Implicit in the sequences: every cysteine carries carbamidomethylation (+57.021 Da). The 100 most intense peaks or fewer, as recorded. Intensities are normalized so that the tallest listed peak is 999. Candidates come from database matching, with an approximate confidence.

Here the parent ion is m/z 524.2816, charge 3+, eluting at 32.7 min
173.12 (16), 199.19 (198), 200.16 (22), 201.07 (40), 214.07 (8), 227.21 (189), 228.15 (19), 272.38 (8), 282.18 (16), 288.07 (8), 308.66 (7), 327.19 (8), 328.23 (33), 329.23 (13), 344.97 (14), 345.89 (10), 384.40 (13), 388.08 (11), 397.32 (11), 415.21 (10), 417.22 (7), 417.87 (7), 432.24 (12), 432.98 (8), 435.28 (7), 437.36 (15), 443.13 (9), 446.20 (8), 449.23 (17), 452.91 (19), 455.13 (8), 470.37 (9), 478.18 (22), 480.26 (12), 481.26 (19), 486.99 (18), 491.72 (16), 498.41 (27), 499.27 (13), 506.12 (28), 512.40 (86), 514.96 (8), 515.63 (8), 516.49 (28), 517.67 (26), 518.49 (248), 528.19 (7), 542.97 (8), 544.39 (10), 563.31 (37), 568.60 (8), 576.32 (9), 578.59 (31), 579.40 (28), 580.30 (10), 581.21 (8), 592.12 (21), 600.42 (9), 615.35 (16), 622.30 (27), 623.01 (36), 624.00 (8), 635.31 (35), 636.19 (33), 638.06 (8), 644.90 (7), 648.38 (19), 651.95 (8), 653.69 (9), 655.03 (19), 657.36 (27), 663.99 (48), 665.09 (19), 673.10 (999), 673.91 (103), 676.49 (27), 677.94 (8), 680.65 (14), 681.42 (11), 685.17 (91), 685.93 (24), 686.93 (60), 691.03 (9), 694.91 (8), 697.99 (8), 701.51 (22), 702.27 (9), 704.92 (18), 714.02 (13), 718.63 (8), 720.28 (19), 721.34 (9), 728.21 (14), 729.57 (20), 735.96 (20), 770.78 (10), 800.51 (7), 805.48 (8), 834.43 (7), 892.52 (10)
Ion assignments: 478.18 y4, 622.30 y11²⁺, 673.10 y12²⁺, 729.57 y13²⁺, 227.21 b2, 328.23 b3, 516.49 b5, 498.41 b5-H2O, 199.19 a2, 518.49 p-H2O³⁺
First choice: LITSTPETLHATMR
Estimated confidence: near certain, 99%
Modified residues: none
Molecular formula: C67H115N19O22S
Calculated monoisotopic mass: 1569.8185 Da
Cleavages seen: 5 of 13
Order not shown by the fragments: S4-T5, P6-H10, A11-R14

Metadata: Source organism: Cutibacterium granulosum DSM 20700. Proteins were cut into peptides with trypsin. For these measurements the instrument was Orbitrap Fusion Lumos and fragmentation was done by CID. Low-resolution MS/MS; allow 0.5 m/z on fragment masses.